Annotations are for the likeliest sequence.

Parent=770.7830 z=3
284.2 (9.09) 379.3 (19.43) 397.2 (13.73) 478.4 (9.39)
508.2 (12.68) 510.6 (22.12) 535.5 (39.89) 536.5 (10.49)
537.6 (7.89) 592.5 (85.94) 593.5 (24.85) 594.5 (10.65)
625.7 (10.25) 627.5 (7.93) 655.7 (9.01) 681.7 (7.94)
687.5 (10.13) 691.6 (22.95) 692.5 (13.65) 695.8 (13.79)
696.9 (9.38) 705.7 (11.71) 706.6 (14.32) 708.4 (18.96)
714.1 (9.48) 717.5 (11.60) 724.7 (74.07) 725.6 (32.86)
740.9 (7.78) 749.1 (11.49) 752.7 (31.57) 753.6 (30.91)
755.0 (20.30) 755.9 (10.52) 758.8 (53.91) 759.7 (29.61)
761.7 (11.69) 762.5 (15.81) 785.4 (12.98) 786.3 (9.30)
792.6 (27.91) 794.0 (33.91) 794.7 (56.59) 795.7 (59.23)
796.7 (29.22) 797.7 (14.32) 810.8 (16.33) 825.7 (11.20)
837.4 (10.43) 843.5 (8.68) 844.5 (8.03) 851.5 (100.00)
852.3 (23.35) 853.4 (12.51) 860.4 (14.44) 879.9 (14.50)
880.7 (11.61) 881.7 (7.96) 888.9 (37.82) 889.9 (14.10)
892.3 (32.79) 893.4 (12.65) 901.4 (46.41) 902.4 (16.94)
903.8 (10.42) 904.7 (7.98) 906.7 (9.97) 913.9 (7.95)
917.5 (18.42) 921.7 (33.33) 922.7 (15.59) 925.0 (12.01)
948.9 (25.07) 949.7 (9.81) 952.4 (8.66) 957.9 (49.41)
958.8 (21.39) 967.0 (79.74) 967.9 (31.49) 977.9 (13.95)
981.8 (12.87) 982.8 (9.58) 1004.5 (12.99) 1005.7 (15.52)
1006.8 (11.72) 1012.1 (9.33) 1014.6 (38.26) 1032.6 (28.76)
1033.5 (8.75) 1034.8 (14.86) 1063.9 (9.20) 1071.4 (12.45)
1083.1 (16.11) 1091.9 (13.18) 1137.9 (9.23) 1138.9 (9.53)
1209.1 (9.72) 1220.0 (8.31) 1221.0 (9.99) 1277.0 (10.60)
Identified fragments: 379.3 is y3 +MTK | 478.4 is y4 +V | 535.5 is y5 +G | 592.5 is y6 +G | 691.6 is y7 +V | 792.6 is y8 +T | 921.7 is y9 +E | 1034.8 is y10 +I | 758.8 is y15 2+ | 794.0 is y16 2+ +A | 901.4 is y18 2+ +DV | 957.9 is y19 2+ +L | 510.6 is b5 | 625.7 is b6 +D | 724.7 is b7 +V | 795.7 is b8 +A | 1220.0 is b12 | 1277.0 is b13 +G | 695.8 is b14 2+ +I | 810.8 is b16 2+ +ET | 860.4 is b17 2+ +V | 888.9 is b18 2+ +G | 917.5 is b19 2+ +G | 967.0 is b20 2+ +V | 1083.1 is b22 2+ +MT | 706.6 is b7-H2O | 851.5 is b17-H2O 2+ | 977.9 is a10 | 536.5 is y5 isotope | 593.5 is y6 isotope | 725.6 is b7 isotope | 796.7 is b8 isotope | 922.7 is y9 isotope
Proposed sequence: GILLLDVAPLTLGIETVGGVMTK - very high
Mods: none; Elemental formula: C105H184N24O31S; Monoisotopic mass: 2309.3280 Da; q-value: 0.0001; Residues whose order the peaks leave open: G1-L4, P9-L12, M21-T22

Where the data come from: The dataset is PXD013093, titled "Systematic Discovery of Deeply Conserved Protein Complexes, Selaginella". The specimen is from Selaginella moellendorffii. Sample details: run type: fraction series; material: green tissue; extract: native protein extract, size exclusion chromatography; fraction: SEC fraction 20. Proteins were subjected to digestion with trypsin. MS used: Orbitrap Fusion Lumos. Fragment masses are of low resolution, good to about 0.5 m/z.